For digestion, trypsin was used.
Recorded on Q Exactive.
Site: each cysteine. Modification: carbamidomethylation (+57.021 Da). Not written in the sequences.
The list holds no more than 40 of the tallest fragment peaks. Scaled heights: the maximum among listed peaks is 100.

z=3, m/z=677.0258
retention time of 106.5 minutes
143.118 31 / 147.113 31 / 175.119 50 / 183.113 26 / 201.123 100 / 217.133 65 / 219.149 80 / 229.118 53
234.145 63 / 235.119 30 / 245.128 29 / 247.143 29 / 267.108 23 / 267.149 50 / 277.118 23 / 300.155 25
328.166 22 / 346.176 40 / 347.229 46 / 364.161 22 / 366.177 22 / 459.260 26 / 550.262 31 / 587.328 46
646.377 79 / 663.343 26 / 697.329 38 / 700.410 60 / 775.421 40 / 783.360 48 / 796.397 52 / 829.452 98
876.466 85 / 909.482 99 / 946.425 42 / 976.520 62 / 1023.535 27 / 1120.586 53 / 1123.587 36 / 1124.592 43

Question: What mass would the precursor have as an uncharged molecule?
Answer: With 1.00728 as the proton mass, (m/z − 1.00728) × 3 = 2028.056 Da.

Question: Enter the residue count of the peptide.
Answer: Length: 18 residues.

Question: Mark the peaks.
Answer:
909.482 → b8+
876.466 → y8+
219.149 → a2+
646.377 → y6+
234.145 → y2+
1120.586 → y10+
796.397 → b7+
347.229 → y3+
775.421 → y7+
346.176 → internal PFT
697.329 → b6+
147.113 → y1+
247.143 → b2+
1023.535 → y9+
459.260 → internal LPFT
300.155 → internal GEI
364.161 → internal PHE
366.177 → internal HEV
328.166 → internal PFT-H2O

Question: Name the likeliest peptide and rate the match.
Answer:
1) FVSPHEVLPFTEGEILSK, 0.99